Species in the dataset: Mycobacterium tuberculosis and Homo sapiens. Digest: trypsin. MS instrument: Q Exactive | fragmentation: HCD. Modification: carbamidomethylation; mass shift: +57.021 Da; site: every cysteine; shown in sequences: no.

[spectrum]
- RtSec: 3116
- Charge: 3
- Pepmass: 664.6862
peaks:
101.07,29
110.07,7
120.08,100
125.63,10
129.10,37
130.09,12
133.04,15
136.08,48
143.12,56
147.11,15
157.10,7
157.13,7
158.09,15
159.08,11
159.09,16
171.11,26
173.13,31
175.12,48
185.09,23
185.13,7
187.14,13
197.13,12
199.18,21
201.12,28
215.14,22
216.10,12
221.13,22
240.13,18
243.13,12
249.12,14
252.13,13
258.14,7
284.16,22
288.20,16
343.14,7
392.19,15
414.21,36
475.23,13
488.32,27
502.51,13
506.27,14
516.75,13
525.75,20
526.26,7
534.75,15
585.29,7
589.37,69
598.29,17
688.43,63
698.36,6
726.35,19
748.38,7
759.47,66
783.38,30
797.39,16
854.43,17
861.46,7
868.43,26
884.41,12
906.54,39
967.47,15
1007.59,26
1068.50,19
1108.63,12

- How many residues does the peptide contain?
  It has 18 residues.

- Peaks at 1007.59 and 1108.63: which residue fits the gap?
  The observed gap, 101.04, agrees with the residue mass of threonine (T), 101.05.

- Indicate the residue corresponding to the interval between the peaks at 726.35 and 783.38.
  Gap: 57.03 | Match: glycine (G) | Residue mass: 57.02

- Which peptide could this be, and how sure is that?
  RQEPSQGTTTFAVTSILR
Probability correct: 99%
Competing matches: none close

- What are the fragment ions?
  m/z 101.07: immonium Q
m/z 120.08: immonium F
m/z 143.12: internal AV-CO
m/z 157.10: internal PS-CO
m/z 158.09: y_1-NH3
m/z 159.08: internal GT
m/z 171.11: internal AV
m/z 173.13: internal VT-CO
m/z 175.12: y_1
m/z 185.09: internal PS
m/z 201.12: internal VT
m/z 216.10: internal SQ
m/z 221.13: internal TF-CO
m/z 249.12: internal TF
m/z 288.20: y_2
m/z 392.19: b_7^2
m/z 414.21: b_3
m/z 488.32: y_4
m/z 534.75: b_10-H2O^2
m/z 589.37: y_5
m/z 598.29: b_5
m/z 688.43: y_6
m/z 698.36: a_6
m/z 726.35: b_6
m/z 759.47: y_7
m/z 783.38: b_7
m/z 854.43: y_16^2
m/z 884.41: b_8
m/z 906.54: y_8
m/z 967.47: b_9-H2O
m/z 1007.59: y_9
m/z 1068.50: b_10-H2O
m/z 1108.63: y_10